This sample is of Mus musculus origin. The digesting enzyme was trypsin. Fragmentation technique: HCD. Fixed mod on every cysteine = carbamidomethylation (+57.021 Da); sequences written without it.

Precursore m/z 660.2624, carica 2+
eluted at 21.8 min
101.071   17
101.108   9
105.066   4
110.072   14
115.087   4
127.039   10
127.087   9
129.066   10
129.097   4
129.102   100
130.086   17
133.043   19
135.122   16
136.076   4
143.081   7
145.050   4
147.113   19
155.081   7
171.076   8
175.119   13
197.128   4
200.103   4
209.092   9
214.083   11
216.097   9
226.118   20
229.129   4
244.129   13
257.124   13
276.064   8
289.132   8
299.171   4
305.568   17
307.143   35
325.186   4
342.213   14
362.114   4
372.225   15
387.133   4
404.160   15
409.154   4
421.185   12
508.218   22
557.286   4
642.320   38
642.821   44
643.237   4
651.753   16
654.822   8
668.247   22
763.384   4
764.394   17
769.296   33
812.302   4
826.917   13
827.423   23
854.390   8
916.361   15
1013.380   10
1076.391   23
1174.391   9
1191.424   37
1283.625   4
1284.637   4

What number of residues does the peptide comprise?
10 residues.

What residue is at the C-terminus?
K, that is, lysine.

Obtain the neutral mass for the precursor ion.
Multiplying (m/z − 1.00728) by 2 gives a neutral mass of 1318.510 Da.

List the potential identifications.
{"KDCFTCSNCK": "near certain, 99%"}

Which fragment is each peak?
129.102  y1-H2O
1191.424  y9
307.143  y2
769.296  y6
1076.391  y8
668.247  y5
508.218  y4
226.118  b2-H2O
133.043  immonium C(cam)
147.113  y1
130.086  y1-NH3
651.753  p-NH3(2+)
916.361  y7
404.160  b3
244.129  b2
421.185  y3
1013.380  b8
101.108  a1
1174.391  y9-NH3
289.132  y2-H2O
387.133  b3-NH3
362.114  CSN internal
812.302  b6
409.154  CFT internal

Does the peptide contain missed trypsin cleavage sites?
The missed-cleavage count is 1, with no cut after K1.

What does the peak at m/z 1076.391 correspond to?
Identity of m/z 1076.391: y8 - the last 8 residues (CFTCSNCK), charge 1+.

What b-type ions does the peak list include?
b2, b3, b6 and b8.

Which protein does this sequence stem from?
Four and a half LIM domains protein 1 (Fhl1, P97447), residues 124 to 133.